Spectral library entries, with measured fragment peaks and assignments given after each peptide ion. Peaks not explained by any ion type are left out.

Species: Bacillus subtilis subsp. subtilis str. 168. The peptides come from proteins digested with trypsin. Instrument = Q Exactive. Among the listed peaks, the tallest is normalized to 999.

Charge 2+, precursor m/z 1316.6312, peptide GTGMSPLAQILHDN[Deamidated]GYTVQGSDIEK
> 129.1023|189 <y1-H2O+>
> 130.0861|137 <y1-NH3+>
> 147.1129|300 <y1+>
> 198.0879|146 <b3-H2O+>
> 219.0790|78 <int. MS>
> 258.1444|284 <y2-H2O+>
> 276.1548|246 <y2+>
> 282.1830|54 <int. PLA>
> 389.2385|389 <y3+>
> 410.2395|190 <int. PLAQ>
> 416.1598|101 <b5-H2O+>
> 434.1695|83 <b5+>
> 504.2690|185 <y4+>
> 523.3221|137 <int. PLAQI>
> 591.2966|137 <y5+>
> 636.4080|61 <int. PLAQIL>
> 648.3195|682 <y6+>
> 697.3332|112 <b8-H2O+>
> 715.3488|131 <b8+>
> 758.3683|79 <y7-H2O+>
> 759.3495|401 <y7-NH3+>
> 776.3787|180 <y7+>
> 825.3947|99 <b9-H2O+>
> 843.4011|69 <b9+>
> 875.4427|177 <y8+>
> 938.4841|127 <b10-H2O+>
> 939.4688|64 <b10-NH3+>
> 956.4844|115 <b10+>
> 976.4927|190 <y9+>
> 1196.5778|720 <y11+>
> 1206.6259|226 <b12+>
> 1311.6079|333 <y12+>
> 1321.6440|360 <b13+>
> 1426.6144|311 <y13+>
> 1436.6794|661 <b14+>
> 1563.6779|574 <y14+>
> 1676.7502|209 <y15+>
> 1789.8483|144 <y16+>
> 2632.2393|999 <precursor+>
Probability correct: 0.99

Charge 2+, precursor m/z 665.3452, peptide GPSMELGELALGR
> 104.0532|56 <immonium M>
> 127.0868|373 <a2+>
> 155.0812|351 <b2+>
> 167.0807|34 <int. PS-H2O>
> 175.1191|162 <y1+>
> 185.0925|61 <int. PS>
> 224.1028|253 <b3-H2O+>
> 232.1422|118 <y2+>
> 242.1143|507 <b3+>
> 261.0912|37 <int. ME>
> 300.1549|56 <int. ELG>
> 345.2234|116 <y3+>
> 416.2620|110 <y4+>
> 502.1989|50 <b5+>
> 529.3439|210 <y5+>
> 658.3903|97 <y6+>
> 715.4094|999 <y7+>
> 828.4915|815 <y8+>
> 957.5375|563 <y9+>
> 1088.5674|238 <y10+>
> 1175.6038|319 <y11+>
Probability correct: 0.99

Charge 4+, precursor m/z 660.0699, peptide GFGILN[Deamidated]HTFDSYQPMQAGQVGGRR
> 101.0714|58 <immonium Q>
> 104.0534|36 <immonium M>
> 110.0718|142 <immonium H>
> 120.0812|898 <immonium F>
> 136.0758|215 <immonium Y>
> 143.1181|279 <int. GI-CO>
> 171.1131|84 <int. GI>
> 175.1197|96 <y1+>
> 177.1026|999 <a2+>
> 199.1810|80 <int. IL-CO>
> 205.0977|286 <b2+>
> 225.0981|75 <int. N[Deamidated]H-CO>
> 227.1756|51 <int. IL>
> 253.0935|41 <int. N[Deamidated]H>
> 262.1190|273 <b3+>
> 347.2078|79 <a4+>
> 366.1775|65 <int. LN[Deamidated]H>
> 375.2034|35 <b4+>
> 464.7593|35 <y9++>
> 570.2902|56 <y11-NH3++>
> 717.3400|67 <y19+++>
> 724.3613|35 <y13++>
> 783.4271|34 <y8-NH3+>
> 1075.4919|187 <y19++>
> 1132.0468|36 <y20++>
> 1156.6019|788 <y11+>
> 1284.6604|91 <y12+>
> 1534.7614|437 <y14+>
> 1649.7841|192 <y15+>
> 1796.8511|462 <y16+>
> 1897.9004|713 <y17+>
> 2016.9436|165 <y18-H2O+>
> 2034.9507|247 <y18+>
> 2131.9739|315 <y19-H2O+>
> 2245.0454|177 <y20-H2O+>
> 2263.0637|138 <y20+>
> 2415.1653|227 <y22-H2O+>
> 2433.1609|205 <y22+>
Probability correct: 0.95